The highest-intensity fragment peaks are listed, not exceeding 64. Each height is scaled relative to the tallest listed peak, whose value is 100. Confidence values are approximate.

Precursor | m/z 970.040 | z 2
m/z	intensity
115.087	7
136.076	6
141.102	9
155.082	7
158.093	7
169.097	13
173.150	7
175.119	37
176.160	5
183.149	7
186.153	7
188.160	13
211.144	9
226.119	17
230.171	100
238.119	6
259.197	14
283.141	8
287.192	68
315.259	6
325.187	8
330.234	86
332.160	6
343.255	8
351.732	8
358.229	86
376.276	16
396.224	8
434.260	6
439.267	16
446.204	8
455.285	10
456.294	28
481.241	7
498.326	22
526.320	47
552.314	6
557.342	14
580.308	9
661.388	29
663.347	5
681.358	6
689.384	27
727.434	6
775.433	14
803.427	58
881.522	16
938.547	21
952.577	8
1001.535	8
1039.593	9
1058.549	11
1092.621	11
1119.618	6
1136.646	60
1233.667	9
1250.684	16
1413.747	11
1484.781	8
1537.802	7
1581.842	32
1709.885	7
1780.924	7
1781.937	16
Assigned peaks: [(175.119, "y1 +R"), (456.294, "y4 +PLA"), (557.342, "y5 +T"), (881.522, "y8 +PQV"), (938.547, "y9 +G"), (1039.593, "y10 +T"), (1136.646, "y11 +P"), (1250.684, "y12 +N"), (1413.747, "y13 +Y"), (1484.781, "y14 +A"), (1581.842, "y15 +P"), (287.192, "b1 +(+229.16)-G"), (358.229, "b2 +A"), (455.285, "b3 +P"), (526.320, "b4 +A"), (689.384, "b5 +Y"), (803.427, "b6 +N"), (1001.535, "b8 +PT"), (1058.549, "b9 +G"), (158.093, "y1-17"), (439.267, "y4-17"), (1119.618, "y11-17"), (1233.667, "y12-17"), (259.197, "a1"), (330.234, "a2"), (498.326, "a4"), (661.388, "a5"), (775.433, "a6"), (141.102, "internal-AP-28"), (155.082, "internal-GP"), (169.097, "internal-AP"), (183.149, "internal-PL-28"), (211.144, "internal-PL"), (226.119, "internal-PQ"), (283.141, "internal-GPQ"), (325.187, "internal-PQV"), (332.160, "internal-PAY"), (446.204, "internal-PAYN"), (481.241, "internal-PTGPQ"), (580.308, "internal-PTGPQV"), (136.076, "Imm-Y"), (230.171, "tag ion")]
Hits:
- (+229.16)-GAPAYNPTGPQVTPLAR: 0.99
Mods: a TMT 6/10/11-plex tag on the N-terminus; Elemental formula: C84[13C]4H140N23[15N]O25; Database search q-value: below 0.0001; Protein: LIM domain-binding protein 3 (Ldb3, Q9JKS4); Species: Mus musculus; Order not shown by the fragments: P10-V12, P14-A16

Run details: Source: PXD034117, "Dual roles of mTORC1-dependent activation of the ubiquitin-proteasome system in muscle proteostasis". The sample was sourced from Mus musculus. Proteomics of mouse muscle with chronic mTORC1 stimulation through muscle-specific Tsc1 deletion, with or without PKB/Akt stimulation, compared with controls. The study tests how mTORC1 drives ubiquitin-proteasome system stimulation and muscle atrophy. The sample: material: skeletal muscle. The sample was digested using trypsin. Mass spectrometer used: Q Exactive HF.